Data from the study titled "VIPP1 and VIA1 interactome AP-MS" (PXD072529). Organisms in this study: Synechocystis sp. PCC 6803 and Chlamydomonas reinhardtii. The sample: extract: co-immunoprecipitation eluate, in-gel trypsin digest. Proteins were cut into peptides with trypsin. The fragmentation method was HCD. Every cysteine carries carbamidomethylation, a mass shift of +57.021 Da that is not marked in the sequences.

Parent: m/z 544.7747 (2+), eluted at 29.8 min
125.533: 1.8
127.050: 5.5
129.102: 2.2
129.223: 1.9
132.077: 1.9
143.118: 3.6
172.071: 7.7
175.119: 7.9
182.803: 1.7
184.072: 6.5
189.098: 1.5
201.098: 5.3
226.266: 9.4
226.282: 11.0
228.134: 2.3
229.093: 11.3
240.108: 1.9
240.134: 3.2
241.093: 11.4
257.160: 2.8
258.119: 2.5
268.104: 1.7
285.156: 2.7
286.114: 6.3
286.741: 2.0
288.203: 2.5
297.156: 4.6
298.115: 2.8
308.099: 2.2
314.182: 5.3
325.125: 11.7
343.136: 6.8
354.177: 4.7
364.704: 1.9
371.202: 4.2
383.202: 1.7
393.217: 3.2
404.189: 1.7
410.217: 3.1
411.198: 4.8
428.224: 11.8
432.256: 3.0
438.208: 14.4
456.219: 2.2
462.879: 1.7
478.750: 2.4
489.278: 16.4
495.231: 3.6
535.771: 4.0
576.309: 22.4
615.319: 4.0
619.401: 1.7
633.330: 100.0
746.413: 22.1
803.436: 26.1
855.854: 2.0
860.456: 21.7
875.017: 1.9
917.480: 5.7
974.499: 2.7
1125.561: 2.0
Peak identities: 175.119 [y1], 288.203 [y2], 489.278 [y5], 803.436 [y9], 860.456 [y10], 917.480 [y11], 974.499 [y12], 172.071 [b3], 229.093 [b4], 286.114 [b5], 393.217 [y9-H2O(2+)], 478.750 [y12-H2O(2+)], 268.104 [b5-H2O], 201.098 [a4], 258.119 [a5], 535.771 [prec-H2O(2+)], 228.134 [GGL internal], 285.156 [GGGL internal]
ID: GGGGGLSGGSGGIR, 90%; GGGGGLGSGSGGIR, 10%
The peaks leave doubt about the order of one residue pair.
Mods: none
Calculated monoisotopic mass: 1087.5370 Da
Precursor error: -2.0 ppm
Backbone bonds with an ion: 7 of 13
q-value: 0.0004
Protein: RecF/RecN/SMC N-terminal domain-containing protein (CHLRE_07g352950v5, A0A2K3DLE8)
Residues: 720-733
Order taken from the database: L6-G9, S10-G12